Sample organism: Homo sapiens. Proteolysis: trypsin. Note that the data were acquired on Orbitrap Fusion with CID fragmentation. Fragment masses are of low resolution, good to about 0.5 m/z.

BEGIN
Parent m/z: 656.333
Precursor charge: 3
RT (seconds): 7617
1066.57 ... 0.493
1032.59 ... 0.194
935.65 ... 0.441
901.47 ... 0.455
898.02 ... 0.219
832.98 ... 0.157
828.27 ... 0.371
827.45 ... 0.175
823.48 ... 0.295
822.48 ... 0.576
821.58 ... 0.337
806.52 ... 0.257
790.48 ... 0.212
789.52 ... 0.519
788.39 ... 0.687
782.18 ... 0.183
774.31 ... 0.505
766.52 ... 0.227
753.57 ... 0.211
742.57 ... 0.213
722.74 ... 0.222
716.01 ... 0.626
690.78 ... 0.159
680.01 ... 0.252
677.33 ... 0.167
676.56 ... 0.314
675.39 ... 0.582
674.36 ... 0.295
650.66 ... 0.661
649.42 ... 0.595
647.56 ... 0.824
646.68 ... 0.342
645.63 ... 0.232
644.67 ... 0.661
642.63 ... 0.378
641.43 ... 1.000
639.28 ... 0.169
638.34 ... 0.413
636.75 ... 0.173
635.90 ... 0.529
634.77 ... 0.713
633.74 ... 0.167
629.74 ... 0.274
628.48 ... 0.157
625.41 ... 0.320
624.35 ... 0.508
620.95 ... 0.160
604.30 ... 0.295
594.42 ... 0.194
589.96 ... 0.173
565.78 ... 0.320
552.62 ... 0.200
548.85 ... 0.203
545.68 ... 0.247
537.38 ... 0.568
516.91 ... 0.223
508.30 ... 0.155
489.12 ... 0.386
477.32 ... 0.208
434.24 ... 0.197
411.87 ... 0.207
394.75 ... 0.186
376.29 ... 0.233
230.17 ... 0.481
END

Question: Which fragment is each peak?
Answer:
537.38 → y4
674.36 → y5
788.39 → y6
394.75 → y6(2+)
901.47 → y7
1032.59 → y8
516.91 → y8(2+)
675.39 → b4
822.48 → b5
935.65 → b6
1066.57 → b7
647.56 → b9(2+)
716.01 → b10(2+)
832.98 → b12(2+)
650.66 → prec-H2O(3+)
676.56 → b4+i
823.48 → b5+i

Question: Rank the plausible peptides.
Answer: [+229.1629]-MNAEFIMLNHFSQR, 99%

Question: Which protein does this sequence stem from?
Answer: Zinc phosphodiesterase ELAC protein 2 (ELAC2, Q9BQ52), residues 715 to 728.